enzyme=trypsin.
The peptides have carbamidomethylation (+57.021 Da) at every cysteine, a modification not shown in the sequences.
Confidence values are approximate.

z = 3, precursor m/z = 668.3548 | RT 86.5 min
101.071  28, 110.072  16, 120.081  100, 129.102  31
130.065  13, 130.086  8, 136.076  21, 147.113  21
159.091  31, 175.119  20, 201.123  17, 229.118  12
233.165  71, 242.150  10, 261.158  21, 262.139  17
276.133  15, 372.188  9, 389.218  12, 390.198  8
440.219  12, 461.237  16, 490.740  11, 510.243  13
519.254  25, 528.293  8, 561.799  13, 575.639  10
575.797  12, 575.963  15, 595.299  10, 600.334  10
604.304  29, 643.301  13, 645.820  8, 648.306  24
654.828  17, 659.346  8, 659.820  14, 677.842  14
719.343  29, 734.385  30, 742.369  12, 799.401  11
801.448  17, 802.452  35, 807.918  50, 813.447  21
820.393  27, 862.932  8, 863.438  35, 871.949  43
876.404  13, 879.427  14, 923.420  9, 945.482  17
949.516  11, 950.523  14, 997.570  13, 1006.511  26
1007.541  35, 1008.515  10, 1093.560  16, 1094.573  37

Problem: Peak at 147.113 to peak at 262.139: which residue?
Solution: The gap comes to 115.026. The residue that fits is aspartate (D), residue mass 115.027.

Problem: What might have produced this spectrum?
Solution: LFQFLRPQQQQQAQDK - 0.99

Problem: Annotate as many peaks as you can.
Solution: [(101.07, "immonium Q"), (120.08, "immonium F"), (129.10, "y1-H2O"), (130.09, "y1-NH3"), (147.11, "y1"), (233.17, "a2"), (261.16, "b2"), (262.14, "y2"), (372.19, "b3-NH3"), (389.22, "b3"), (390.20, "y3"), (461.24, "y4"), (519.25, "b4-NH3"), (677.84, "y11++"), (734.39, "y12++"), (799.40, "y13-NH3++"), (807.92, "y13++"), (863.44, "y14-NH3++"), (871.95, "y14++"), (945.48, "y15++")]

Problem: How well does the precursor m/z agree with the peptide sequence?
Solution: Theoretical m/z 668.3534; mass error +2.1 ppm.

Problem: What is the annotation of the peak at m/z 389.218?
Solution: The signal at m/z 389.218 corresponds to b3, namely the first 3 residues (LFQ), charge 1+.

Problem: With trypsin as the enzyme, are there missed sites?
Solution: Zero.

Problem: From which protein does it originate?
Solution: Kell blood group glycoprotein homolog (Kel, Q9EQF2), residues 263 to 278.